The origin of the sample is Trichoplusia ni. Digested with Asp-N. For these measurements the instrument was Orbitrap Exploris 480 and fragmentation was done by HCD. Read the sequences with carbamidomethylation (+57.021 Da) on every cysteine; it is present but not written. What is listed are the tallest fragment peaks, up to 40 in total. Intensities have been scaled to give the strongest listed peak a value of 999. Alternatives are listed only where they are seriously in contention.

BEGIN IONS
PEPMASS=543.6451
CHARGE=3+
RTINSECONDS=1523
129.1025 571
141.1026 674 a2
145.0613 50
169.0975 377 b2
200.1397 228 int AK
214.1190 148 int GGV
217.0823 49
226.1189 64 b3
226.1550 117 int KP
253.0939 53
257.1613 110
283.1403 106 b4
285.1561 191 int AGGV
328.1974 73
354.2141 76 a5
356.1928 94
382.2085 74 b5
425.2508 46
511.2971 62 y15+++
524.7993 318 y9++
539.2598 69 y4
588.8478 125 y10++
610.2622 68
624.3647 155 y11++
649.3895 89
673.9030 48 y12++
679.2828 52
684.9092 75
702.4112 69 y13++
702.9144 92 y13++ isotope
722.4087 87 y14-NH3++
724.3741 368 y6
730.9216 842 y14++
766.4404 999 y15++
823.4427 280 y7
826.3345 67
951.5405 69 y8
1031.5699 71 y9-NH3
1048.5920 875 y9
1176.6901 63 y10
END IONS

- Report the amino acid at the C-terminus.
  Tyrosine, written Y.

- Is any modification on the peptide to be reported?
  No, there is none to report.

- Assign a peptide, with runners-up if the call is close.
  PAGGVAKPKVGKSRNY 99%